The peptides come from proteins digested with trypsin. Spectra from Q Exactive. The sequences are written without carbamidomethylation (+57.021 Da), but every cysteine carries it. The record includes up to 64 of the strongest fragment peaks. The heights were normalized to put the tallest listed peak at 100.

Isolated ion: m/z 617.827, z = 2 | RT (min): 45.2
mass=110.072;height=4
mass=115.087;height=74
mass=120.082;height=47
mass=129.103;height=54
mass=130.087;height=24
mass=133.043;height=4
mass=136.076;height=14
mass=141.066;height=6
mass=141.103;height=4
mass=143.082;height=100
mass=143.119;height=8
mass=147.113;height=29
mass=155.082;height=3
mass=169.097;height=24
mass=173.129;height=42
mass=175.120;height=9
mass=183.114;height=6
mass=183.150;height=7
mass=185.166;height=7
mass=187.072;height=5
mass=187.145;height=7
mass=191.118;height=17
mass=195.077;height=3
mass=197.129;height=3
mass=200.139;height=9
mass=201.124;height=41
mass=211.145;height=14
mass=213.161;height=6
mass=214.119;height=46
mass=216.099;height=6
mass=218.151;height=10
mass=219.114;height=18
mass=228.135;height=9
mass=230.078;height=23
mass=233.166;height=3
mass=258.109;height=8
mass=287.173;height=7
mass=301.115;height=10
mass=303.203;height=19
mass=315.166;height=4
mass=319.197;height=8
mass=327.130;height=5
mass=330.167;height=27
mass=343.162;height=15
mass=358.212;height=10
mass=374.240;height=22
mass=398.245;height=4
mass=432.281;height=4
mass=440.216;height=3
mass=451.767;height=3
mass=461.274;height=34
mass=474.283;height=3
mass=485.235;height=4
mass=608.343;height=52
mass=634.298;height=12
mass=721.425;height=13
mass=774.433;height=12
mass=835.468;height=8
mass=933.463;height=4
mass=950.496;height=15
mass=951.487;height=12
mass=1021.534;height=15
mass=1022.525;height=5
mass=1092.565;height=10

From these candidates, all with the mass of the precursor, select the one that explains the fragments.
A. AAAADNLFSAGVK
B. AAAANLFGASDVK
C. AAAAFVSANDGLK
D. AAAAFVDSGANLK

Option A: AAAADNLFSAGVK.

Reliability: almost certain, 99%
Matched peaks: 147.11: y1, 303.20: y3, 374.24: y4, 461.27: y5, 608.34: y6, 721.43: y7, 835.47: y8, 950.50: y9, 1021.53: y10, 1092.57: y11, 143.08: b2, 214.12: b3, 129.10: y1-H2O, 130.09: y1-NH3, 933.46: y9-NH3, 115.09: a2, 187.07: internal-AD, 200.14: internal-NL-CO, 216.10: internal-SAG, 228.14: internal-NL, 230.08: internal-DN, 258.11: internal-AAD, 301.12: internal-ADN, 315.17: internal-SAGV, 343.16: internal-DNL, 120.08: Imm-F